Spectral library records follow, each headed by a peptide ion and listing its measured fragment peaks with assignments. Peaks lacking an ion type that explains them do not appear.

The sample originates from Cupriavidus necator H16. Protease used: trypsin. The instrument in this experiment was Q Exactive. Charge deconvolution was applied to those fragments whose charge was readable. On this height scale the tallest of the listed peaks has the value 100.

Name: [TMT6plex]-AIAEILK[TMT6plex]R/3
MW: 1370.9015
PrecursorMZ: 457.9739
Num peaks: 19
102.056 17 imm. E
112.088 13 imm. R-NH3
158.093 12 y1-NH3
175.120 84 y1
230.172 100 whole tag
273.214 16 a1
301.209 39 b1
386.299 10 a2
414.294 49 b2
485.331 61 b3
515.353 19 y2-NH3
586.377 13 a4
614.373 95 b4
628.438 20 y3-NH3
727.458 22 b5
758.549 67 y4
958.627 19 y6
1071.714 19 y7
1197.801 22 b7
Assignment confidence: 99%

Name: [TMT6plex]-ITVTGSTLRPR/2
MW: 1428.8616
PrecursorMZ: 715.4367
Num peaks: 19
112.088 6 imm. R-NH3
175.120 20 y1
230.172 82 whole tag
255.147 4 y2-NH3
272.173 11 y2
315.261 23 a1
343.256 28 b1
444.304 9 b2
543.372 6 b3
706.436 12 precursor-H2O++
788.470 2 b6
887.507 5 y8
889.519 3 b7
986.570 2 y9
1070.597 6 y10-NH3
1087.624 12 y10
1158.709 9 b9
1255.761 3 b10
1429.871 100 precursor
Assignment confidence: 99%

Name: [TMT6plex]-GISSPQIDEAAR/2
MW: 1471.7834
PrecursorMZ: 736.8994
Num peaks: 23
101.072 6 imm. Q
112.088 7 imm. R-NH3
158.093 12 y1-NH3
175.120 41 y1
229.130 7 y2-NH3
230.171 100 whole tag
287.192 17 b1
317.194 8 y3
372.282 10 a2
400.276 14 b2
428.225 5 y4-H2O
446.237 41 y4
454.232 7 int. PQID
487.309 15 b3
546.345 6 a4
556.330 5 b4-H2O
574.342 23 b4
727.892 5 precursor-H2O++
799.451 23 b6
899.458 15 y8
1027.562 16 b8
1073.524 10 y10
1156.601 5 b9
Assignment confidence: 99%